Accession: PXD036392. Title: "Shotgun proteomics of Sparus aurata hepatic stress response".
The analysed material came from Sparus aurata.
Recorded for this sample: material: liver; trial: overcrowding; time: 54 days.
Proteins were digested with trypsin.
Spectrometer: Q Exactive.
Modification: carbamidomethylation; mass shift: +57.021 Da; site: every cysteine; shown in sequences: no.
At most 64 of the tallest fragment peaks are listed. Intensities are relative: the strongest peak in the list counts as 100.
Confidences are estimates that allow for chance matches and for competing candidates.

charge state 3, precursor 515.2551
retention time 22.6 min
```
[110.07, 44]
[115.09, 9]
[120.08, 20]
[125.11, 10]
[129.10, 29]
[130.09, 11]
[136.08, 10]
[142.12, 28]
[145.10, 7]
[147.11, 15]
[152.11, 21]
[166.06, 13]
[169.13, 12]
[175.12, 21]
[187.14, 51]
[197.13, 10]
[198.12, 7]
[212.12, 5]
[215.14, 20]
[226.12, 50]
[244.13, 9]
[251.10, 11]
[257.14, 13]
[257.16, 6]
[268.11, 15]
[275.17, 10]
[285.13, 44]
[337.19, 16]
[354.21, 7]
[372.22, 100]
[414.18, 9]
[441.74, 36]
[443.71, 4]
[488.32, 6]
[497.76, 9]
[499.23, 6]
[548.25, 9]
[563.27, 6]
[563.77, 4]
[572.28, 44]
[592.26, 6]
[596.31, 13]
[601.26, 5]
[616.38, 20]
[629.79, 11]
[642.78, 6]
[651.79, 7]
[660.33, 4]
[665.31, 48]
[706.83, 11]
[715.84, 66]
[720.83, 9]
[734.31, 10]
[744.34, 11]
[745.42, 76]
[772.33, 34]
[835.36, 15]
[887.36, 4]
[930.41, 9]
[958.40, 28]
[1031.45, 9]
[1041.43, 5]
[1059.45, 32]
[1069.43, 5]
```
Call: LTADFREDSHPQK, near certain
Molecular formula: C66H102N20O23
Explained intensity: 49%
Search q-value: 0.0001
Source protein: Aspartate aminotransferase (GOT1, A0A671WT87)
Residues: 22-34
Species: Sparus aurata
Order not shown by the fragments: F5-D8, S9-H10
Fragment assignments: 110.07 imm. H | 120.08 imm. F | 129.10 y1-H2O | 130.09 y1-NH3 | 147.11 y1 | 187.14 a2 | 197.13 b2-H2O | 198.12 int PQ-CO | 215.14 b2 | 226.12 int PQ | 257.16 y2-H2O | 275.17 y2 | 354.21 y3-H2O | 372.22 y3 | 548.25 int DFRE | 563.27 y9-H2O++ | 563.77 y9-NH3++ | 572.28 y9++ | 596.31 y5 | 629.79 y10++ | 665.31 y11++ | 706.83 y12-H2O++ | 715.84 y12++